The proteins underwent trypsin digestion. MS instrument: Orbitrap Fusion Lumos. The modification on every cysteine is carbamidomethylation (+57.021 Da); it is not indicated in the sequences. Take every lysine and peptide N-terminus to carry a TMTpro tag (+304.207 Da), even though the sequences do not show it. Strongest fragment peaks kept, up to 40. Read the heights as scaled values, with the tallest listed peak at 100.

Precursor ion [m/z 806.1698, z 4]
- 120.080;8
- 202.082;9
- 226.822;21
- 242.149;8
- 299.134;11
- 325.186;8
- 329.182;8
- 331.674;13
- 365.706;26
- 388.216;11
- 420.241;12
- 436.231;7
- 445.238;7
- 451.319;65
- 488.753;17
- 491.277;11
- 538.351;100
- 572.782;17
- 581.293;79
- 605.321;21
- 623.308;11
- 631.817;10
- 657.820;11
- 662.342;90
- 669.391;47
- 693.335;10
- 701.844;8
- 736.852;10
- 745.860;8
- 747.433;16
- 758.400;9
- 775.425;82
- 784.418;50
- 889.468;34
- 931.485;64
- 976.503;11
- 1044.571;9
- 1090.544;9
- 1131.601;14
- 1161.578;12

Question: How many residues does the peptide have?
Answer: Number of residues: 25.

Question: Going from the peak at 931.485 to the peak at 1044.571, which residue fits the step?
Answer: For a gap of 113.086, the match is leucine or isoleucine (L/I), with residue mass 113.084.

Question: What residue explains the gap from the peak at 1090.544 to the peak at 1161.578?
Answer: For a gap of 71.034, the match is alanine (A), with residue mass 71.037.

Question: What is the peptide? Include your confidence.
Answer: DANGINSNATSASLQLTQSIFDMSK, probability 99%

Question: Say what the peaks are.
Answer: imm F at 120.080 | NS internal at 202.082 | LQ internal at 242.149 | SLQ internal at 329.182 | b1 at 420.241 | y1 at 451.319 | b2 at 491.277 | y2 at 538.351 | b3 at 605.321 | b4 at 662.342 | y3 at 669.391 | a5 at 747.433 | b5-17 at 758.400 | b5 at 775.425 | y4 at 784.418 | b6 at 889.468 | y5 at 931.485 | b7 at 976.503 | y6 at 1044.571 | b8 at 1090.544 | y7 at 1131.601 | b9 at 1161.578

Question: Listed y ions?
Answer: y1, y2, y3, y4, y5, y6 and y7.